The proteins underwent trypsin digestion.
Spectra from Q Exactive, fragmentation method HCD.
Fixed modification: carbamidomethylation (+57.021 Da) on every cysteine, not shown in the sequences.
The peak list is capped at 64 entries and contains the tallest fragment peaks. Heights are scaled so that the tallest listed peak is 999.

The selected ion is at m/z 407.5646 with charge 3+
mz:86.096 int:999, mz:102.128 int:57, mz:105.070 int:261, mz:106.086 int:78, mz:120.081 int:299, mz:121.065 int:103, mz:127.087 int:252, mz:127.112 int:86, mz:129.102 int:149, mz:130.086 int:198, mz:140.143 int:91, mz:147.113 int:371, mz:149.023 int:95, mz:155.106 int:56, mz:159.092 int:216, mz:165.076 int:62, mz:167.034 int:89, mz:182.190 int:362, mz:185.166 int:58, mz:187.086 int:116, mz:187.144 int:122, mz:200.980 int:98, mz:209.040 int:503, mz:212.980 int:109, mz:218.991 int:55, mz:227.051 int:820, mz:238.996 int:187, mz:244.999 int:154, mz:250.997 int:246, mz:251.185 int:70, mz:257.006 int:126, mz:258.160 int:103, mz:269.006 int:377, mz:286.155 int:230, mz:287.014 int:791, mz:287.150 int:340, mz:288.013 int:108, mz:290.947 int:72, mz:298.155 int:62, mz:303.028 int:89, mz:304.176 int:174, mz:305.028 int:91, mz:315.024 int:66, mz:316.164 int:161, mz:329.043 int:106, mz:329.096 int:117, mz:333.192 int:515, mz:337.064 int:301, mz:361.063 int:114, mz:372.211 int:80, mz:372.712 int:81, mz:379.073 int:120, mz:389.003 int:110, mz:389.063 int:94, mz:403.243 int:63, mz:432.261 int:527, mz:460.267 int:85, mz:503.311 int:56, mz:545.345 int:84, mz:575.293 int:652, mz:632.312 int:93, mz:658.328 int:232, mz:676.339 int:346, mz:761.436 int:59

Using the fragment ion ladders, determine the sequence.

The 3+ precursor ion, m/z 407.5646, has neutral mass 1219.672 Da.

From the C-terminus, the y series, with water plus one proton (19.018) as its origin:
y1 147.113: +128.095 = K
y2 333.192: +186.079 = W
y3 432.261: +99.069 = V
y4 545.345: +113.084 = L/I
From the final y ion to the whole peptide (MH+): 675.33 = an unread stretch

b ions, from the N-terminus, starting at a proton (1.007):
b2 304.176: +303.169 = a mass that would fit F + R
b3 403.243: +99.067 = V
b4 460.267: +57.024 = G
b5 575.293: +115.026 = D
b6 676.339: +101.046 = T

Sequence with mass gaps: [gap 303.169]VGDTLVWK. I and L are not distinguished.

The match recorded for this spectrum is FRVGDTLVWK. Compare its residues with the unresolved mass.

FR weighs 303.170, for the gap of 303.169.
The peptide's calculated mass is 1219.671 Da.

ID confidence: very high, 99%
Explained peaks:
mz,ion
86.096,Imm-L/I
120.081,Imm-F
129.102,y1-H2O+
130.086,y1-NH3+
147.113,y1+
159.092,Imm-W
258.160,VW-CO internal
286.155,VW internal
287.150,b2-NH3+
304.176,b2+
316.164,y2-NH3+
333.192,y2+
372.211,y6-H2O++
403.243,b3+
432.261,y3+
460.267,b4+
545.345,y4+
575.293,b5+
658.328,b6-H2O+
676.339,b6+